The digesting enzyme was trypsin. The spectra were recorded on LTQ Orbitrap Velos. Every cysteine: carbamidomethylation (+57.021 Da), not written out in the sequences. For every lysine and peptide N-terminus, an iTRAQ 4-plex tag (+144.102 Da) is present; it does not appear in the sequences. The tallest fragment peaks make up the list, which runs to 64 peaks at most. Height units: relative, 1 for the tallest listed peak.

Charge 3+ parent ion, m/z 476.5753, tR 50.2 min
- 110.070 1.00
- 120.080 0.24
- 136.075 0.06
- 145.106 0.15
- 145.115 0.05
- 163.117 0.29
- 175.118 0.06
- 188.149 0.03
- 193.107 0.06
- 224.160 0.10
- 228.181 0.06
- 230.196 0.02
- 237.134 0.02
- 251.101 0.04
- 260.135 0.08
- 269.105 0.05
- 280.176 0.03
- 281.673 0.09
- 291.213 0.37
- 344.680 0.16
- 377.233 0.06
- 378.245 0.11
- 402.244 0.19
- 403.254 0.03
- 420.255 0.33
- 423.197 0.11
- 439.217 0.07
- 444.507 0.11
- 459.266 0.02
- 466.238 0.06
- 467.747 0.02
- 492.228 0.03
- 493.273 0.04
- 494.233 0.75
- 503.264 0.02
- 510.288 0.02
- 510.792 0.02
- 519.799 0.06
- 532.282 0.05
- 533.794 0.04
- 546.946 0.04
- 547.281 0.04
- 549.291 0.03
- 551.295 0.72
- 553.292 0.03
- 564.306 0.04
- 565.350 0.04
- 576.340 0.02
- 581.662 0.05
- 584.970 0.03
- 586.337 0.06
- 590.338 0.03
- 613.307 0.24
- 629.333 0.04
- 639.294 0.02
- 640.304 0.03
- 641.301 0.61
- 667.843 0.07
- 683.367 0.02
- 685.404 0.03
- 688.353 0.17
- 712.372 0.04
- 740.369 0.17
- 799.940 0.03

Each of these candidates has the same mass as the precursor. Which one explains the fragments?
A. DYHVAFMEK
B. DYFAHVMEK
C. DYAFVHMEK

The answer is C.

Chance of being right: 0.99
What each peak is: 110.070 is Imm-H | 494.233 is b3 | 551.295 is y3 | 641.301 is b4 | 291.213 is y1 | 420.255 is y2 | 613.307 is a4 | 120.080 is Imm-F | 402.244 is y2-18 | 740.369 is b5 | 688.353 is y4 | 344.680 is y4(2+) | 423.197 is b2 | 260.135 is b1 | 439.217 is b6(2+) | 466.238 is a3 | 136.075 is Imm-Y | 269.105 is int. HM | 712.372 is a5 | 467.747 is y6(2+) | 237.134 is int. VH | 503.264 is y7(2+)